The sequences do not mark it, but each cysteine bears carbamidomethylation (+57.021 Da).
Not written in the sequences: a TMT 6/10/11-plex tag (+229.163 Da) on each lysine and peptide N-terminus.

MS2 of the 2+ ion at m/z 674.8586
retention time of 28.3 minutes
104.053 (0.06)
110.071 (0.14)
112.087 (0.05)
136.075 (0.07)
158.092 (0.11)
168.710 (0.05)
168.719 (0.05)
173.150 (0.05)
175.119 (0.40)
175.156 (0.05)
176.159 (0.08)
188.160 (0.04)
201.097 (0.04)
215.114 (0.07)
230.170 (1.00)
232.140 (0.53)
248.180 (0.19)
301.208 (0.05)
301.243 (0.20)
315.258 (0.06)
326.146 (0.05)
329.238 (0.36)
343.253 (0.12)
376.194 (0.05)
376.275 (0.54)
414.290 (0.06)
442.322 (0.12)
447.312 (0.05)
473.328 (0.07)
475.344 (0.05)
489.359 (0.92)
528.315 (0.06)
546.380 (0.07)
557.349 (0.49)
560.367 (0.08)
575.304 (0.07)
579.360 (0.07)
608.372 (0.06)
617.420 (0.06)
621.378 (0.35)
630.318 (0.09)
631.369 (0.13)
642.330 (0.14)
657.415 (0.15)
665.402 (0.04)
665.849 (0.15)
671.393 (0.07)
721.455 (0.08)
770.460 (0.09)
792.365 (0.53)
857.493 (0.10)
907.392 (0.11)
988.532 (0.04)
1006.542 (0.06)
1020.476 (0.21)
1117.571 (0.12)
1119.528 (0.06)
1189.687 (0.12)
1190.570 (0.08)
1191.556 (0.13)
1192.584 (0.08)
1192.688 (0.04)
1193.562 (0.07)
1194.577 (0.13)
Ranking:
- VLDGGVSMEGR	99%
PTMs: only the fixed ones
Calculated mass: 1347.7019 Da
Matched intensity: 49%
Bonds covered: 9 of 10
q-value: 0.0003
Labelled peaks:
104.053 (0.06) (imm M)
110.071 (0.14) (?)
112.087 (0.05) (imm R-NH3)
136.075 (0.07) (?)
158.092 (0.11) (y1-NH3+)
168.710 (0.05) (?)
168.719 (0.05) (?)
173.150 (0.05) (?)
175.119 (0.40) (y1+)
175.156 (0.05) (?)
176.159 (0.08) (?)
188.160 (0.04) (?)
201.097 (0.04) (?)
215.114 (0.07) (y2-NH3+)
230.170 (1.00) (whole tag)
232.140 (0.53) (y2+)
248.180 (0.19) (?)
301.208 (0.05) (?)
301.243 (0.20) (a1+)
315.258 (0.06) (?)
326.146 (0.05) (?)
329.238 (0.36) (b1+)
343.253 (0.12) (?)
376.194 (0.05) (?)
376.275 (0.54) (?)
414.290 (0.06) (?)
442.322 (0.12) (b2+)
447.312 (0.05) (?)
473.328 (0.07) (?)
475.344 (0.05) (?)
489.359 (0.92) (?)
528.315 (0.06) (?)
546.380 (0.07) (?)
557.349 (0.49) (b3+)
560.367 (0.08) (?)
575.304 (0.07) (?)
579.360 (0.07) (?)
608.372 (0.06) (?)
617.420 (0.06) (?)
621.378 (0.35) (?)
630.318 (0.09) (?)
631.369 (0.13) (?)
642.330 (0.14) (?)
657.415 (0.15) (?)
665.402 (0.04) (?)
665.849 (0.15) (precursor-H2O++)
671.393 (0.07) (b5+)
721.455 (0.08) (?)
770.460 (0.09) (b6+)
792.365 (0.53) (y8+)
857.493 (0.10) (b7+)
907.392 (0.11) (y9+)
988.532 (0.04) (b8+)
1006.542 (0.06) (?)
1020.476 (0.21) (y10+)
1117.571 (0.12) (b9+)
1119.528 (0.06) (?)
1189.687 (0.12) (?)
1190.570 (0.08) (?)
1191.556 (0.13) (?)
1192.584 (0.08) (?)
1192.688 (0.04) (?)
1193.562 (0.07) (?)
1194.577 (0.13) (?)

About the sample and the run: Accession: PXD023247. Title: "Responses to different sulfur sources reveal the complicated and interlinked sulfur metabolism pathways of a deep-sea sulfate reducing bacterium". Biological source: Oceanidesulfovibrio marinus. Recorded for this sample: run type: fraction series; strain: CS1; material: cells. Peptides were produced with trypsin as the protease. Precursors were fragmented using HCD; instrument: Q Exactive Plus.